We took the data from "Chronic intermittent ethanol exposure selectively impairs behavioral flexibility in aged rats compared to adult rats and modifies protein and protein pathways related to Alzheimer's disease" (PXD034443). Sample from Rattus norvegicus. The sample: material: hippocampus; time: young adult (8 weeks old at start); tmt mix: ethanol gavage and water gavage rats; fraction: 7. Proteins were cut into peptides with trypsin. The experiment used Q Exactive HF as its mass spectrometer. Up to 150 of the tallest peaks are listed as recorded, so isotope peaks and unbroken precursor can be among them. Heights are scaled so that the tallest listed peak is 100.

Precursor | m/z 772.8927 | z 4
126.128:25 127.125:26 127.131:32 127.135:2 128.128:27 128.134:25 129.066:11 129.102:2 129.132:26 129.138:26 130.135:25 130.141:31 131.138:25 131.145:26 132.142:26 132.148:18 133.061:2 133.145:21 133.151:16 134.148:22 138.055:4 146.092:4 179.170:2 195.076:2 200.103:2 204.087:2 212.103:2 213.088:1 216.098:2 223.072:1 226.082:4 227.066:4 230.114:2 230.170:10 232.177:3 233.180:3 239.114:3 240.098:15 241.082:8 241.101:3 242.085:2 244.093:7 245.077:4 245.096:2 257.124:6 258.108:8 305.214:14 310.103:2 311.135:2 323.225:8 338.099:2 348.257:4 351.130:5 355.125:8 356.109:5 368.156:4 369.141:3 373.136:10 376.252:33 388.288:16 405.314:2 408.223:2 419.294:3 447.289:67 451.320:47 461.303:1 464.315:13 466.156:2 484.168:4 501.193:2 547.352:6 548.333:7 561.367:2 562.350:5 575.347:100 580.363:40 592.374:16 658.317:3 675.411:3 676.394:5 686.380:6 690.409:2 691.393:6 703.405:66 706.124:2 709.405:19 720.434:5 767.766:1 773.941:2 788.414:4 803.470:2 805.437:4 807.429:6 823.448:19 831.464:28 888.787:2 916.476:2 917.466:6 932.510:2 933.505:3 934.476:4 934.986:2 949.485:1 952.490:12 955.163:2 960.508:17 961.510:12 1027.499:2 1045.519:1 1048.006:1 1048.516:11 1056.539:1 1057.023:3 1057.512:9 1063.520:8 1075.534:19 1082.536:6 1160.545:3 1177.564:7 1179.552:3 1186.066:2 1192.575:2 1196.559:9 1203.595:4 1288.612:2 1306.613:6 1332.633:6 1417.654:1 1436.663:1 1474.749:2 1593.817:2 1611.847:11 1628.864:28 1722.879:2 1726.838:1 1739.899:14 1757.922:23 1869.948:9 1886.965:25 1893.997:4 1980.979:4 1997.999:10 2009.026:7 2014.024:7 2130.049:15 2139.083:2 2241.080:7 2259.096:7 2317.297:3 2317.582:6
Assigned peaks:
- y1+ +K(+304.21), 451.320
- y2+ +E, 580.363
- y3+ +E, 709.405
- y4+ +N, 823.448
- y5+ +E, 952.490
- y7+ +DE, 1196.559
- y8+ +K(+304.21), 1628.864
- y11+ +QEQ, 2014.024
- b1+ +(+304.21)-A, 376.252
- b2+ +A, 447.289
- b3+ +Q, 575.347
- b4+ +Q, 703.405
- b5+ +Q, 831.464
- b6+ +E, 960.508
- b7+ +D, 1075.534
- b8+ +Q, 1203.595
- b9+ +E, 1332.633
- y2-H2O+, 562.350
- y3-H2O+, 691.393
- y4-H2O+, 805.437
- y5-H2O+, 934.476
- y6-H2O+, 1063.520
- y8-NH3+, 1611.847
- y9-NH3+, 1739.899
- y13-NH3+, 2241.080
- b4-NH3+, 686.380
- a1+, 348.257
- a2+, 419.294
- a3+, 547.352
- a4+, 675.411
- a5+, 803.470
- a6+, 932.510
- AQ internal, 200.103
- DQ-CO internal, 216.098
- ED-H2O internal, 227.066
- QE-CO internal, 230.114
- QE-H2O internal, 240.098
- DQ internal, 244.093
- ED internal, 245.077
- QQ internal, 257.124
- QE internal, 258.108
- QED-H2O internal, 355.125
- QED internal, 373.136
- QQED internal, 501.193
- K(+304.21)D internal, 548.333
- QK(+304.21) internal, 561.367
- QK(+304.21)D internal, 676.394
- EQK(+304.21) internal, 690.409
- whole tag, 305.214
- tag reporter, 126.128
- tag reporter, 127.125
- tag reporter, 127.131
- tag reporter, 127.135
- tag reporter, 128.128
- tag reporter, 128.134
- tag reporter, 129.132
- tag reporter, 129.138
- tag reporter, 130.135
- tag reporter, 130.141
- tag reporter, 131.138
- tag reporter, 131.145
- tag reporter, 132.142
- tag reporter, 132.148
- tag reporter, 133.145
- tag reporter, 133.151
- tag reporter, 134.148
- QE-H2O internal 13C, 241.101
- DQ internal 13C, 245.096
- b6+ 13C, 961.510
Peptide call: (+304.21)-AAQQQEDQEQK(+304.21)DEENEEK(+304.21) (near certain, 99%)
Modifications: a TMTpro tag on the N-terminus, a TMTpro tag on K11 and a TMTpro tag on K18
Formula: C109[13C]21H209N29[15N]6O50
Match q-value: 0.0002
Protein match: Immunoglobulin-binding protein 1 (Igbp1, O08836)
Protein's organism: Rattus norvegicus
Precursor neutral mass: 3087.542 Da
Order not shown by the fragments: D12-E13